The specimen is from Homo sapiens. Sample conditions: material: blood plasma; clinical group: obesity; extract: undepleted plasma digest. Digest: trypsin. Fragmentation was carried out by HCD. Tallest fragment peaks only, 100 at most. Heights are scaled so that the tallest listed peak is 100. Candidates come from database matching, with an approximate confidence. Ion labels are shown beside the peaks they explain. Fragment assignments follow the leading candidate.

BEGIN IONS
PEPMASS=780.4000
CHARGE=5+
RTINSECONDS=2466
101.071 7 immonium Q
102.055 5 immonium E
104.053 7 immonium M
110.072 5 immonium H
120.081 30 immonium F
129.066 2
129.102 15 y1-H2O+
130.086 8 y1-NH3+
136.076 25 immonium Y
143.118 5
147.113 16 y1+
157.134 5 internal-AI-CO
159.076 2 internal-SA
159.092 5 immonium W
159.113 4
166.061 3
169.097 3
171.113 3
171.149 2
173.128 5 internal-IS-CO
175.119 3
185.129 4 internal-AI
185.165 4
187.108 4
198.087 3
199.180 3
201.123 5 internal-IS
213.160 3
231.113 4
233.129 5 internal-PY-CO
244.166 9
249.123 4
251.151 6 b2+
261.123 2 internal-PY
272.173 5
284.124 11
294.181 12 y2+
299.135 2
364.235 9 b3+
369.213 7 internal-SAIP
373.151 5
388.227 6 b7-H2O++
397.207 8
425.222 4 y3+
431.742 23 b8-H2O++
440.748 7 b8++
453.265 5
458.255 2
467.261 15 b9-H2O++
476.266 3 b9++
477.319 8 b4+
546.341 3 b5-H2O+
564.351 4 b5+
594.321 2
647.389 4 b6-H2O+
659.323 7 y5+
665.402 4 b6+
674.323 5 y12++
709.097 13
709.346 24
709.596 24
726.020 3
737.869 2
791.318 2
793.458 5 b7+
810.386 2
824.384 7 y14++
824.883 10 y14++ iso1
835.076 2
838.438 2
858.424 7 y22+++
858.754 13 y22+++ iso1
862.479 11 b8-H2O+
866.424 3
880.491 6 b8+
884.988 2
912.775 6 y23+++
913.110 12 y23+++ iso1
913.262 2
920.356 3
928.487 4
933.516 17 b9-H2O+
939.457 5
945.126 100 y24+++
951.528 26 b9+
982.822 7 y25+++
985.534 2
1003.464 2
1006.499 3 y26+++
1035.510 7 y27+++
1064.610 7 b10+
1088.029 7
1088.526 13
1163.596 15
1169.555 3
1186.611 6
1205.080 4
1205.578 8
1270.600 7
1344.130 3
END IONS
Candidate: IHLISTQSAIPYALRVELEDWNGRTSTADYAMFK selected as M+1, 55% or IHLISTQSAIPYALRVELEDWN[Deamidated]GRTSTADYAMFK, 35%
Measured neutral mass: 3896.964 Da (M+1 peak)